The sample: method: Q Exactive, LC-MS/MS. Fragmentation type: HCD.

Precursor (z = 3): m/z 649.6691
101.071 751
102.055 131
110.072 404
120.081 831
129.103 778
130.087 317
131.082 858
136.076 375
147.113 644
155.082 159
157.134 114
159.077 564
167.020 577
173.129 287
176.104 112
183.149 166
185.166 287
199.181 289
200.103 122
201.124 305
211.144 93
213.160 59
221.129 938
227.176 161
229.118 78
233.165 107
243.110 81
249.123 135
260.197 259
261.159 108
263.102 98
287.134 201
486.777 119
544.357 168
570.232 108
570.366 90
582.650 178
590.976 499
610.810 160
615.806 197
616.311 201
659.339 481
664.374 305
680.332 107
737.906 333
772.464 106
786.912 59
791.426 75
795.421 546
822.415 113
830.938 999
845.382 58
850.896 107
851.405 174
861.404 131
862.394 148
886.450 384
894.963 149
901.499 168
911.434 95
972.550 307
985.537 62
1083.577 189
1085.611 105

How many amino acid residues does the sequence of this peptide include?
The peptide is 17 residues long.

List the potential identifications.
{"SAQADFNQLAELDRQIK": "very strong, 99%"}

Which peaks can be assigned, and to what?
ion	m/z
y14^2	830.94
a2	131.08
immonium F	120.08
y1-H2O	129.10
immonium Q	101.07
y1	147.11
b2	159.08
y13^2	795.42
y15-NH3^2	886.45
y12^2	737.91
y1-NH3	130.09
y8	972.55
y11^2	664.37
internal LD-CO	201.12
y2	260.20
b3	287.13
y7	901.50
y4	544.36
y15^2	894.96
immonium E	102.06
internal AQ	200.10
y8^2	486.78
y14-NH3^2	822.42
y6	772.46
internal DF	263.10
internal NQ	243.11
internal LD	229.12
y13-NH3^2	786.91

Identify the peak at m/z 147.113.
m/z 147.113, ion y1, the last residue (K), charge 1+.

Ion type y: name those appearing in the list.
y1, y2, y4, y6, y7, y8, y11, y12, y13, y14 and y15.